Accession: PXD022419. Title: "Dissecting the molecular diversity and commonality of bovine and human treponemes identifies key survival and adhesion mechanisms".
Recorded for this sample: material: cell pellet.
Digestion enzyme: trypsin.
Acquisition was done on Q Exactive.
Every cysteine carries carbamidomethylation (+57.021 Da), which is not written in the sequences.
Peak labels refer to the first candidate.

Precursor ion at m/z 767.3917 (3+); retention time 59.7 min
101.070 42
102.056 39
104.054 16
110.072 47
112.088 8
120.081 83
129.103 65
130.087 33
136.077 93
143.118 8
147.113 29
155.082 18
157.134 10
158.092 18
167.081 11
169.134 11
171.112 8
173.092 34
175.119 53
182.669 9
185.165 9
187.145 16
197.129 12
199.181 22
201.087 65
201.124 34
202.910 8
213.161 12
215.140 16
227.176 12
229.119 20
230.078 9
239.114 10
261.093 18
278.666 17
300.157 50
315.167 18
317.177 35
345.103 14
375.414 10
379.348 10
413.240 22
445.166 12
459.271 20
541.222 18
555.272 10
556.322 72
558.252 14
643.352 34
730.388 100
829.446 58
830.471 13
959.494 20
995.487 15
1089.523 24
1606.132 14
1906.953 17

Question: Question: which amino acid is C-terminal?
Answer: R (arginine).

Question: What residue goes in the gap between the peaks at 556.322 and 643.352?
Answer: The residue mass of serine (S) is 87.032, which matches the gap of 87.030.

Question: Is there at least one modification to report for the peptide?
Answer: None.

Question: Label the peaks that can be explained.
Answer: 175.119: y1 +R, 459.271: y4 +GLN, 556.322: y5 +P, 278.666: y5++, 643.352: y6 +S, 730.388: y7 +S, 829.446: y8 +V, 1089.523: y10 +ME, 201.087: b2 +AE, 300.157: b3 +V, 413.240: b4 +L, 158.092: y1-NH3, 173.092: a2, 315.167: internal-LNS, 445.166: internal-NSQD, 101.070: immonium Q, 102.056: immonium E, 104.054: immonium M, 112.088: immonium R-NH3

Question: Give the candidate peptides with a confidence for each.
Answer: AEVLLNSQDIQMEVSSPGLNR (99%)

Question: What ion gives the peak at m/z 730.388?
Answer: The peak at m/z 730.388 is assigned to y7, which represents the last 7 residues (SSPGLNR), charge 1+.

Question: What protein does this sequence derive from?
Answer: Ribosome maturation factor RimP (rimP, A0AA87THJ1, Treponema medium), residues 66 to 86.

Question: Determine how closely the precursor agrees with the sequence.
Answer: A theoretical m/z of 767.3899 puts the error at +2.4 ppm.